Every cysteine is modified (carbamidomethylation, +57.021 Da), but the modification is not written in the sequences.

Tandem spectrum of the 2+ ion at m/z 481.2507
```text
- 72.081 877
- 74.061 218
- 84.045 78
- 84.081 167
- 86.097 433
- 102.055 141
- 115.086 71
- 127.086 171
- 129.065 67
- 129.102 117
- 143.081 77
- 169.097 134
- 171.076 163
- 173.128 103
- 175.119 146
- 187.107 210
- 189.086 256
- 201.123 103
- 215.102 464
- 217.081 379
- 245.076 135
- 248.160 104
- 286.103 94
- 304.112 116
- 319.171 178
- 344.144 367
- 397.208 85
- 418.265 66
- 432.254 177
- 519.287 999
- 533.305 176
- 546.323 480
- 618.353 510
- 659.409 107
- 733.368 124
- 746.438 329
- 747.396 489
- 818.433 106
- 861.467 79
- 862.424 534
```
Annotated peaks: 175.119 y1, 319.171 y3, 432.254 y4, 519.287 y5, 618.353 y6, 747.396 y7, 862.424 y8, 215.102 b2, 344.144 b3, 187.107 a2, 173.128 int(SL-28), 201.123 int(SL), 217.081 int(DE-28), 245.076 int(DE), 72.081 Imm-V, 84.045 Imm-E-18, 86.097 Imm-L/I, 102.055 Imm-E
Candidates, best first:
  VDEVSLSGR [0.99]
Chemical formula: C39H68N12O16; Theoretical neutral mass: 960.4876 Da; Precursor error: -0.8 ppm; Intensity explained: 66%; Bonds covered: 7 of 8; Protein: DNA gyrase subunit A (gyrA, P48372); Species: Pseudomonas aeruginosa; Observed mass: 960.487 Da

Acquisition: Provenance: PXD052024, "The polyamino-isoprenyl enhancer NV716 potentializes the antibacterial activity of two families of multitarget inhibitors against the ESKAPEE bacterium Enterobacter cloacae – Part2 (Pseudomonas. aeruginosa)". In terms of species, the sample is from Pseudomonas aeruginosa BWHPSA046. For digestion, trypsin was used. Run on Q Exactive Plus. The software merged each recognised isotope cluster into one peak at charge 1.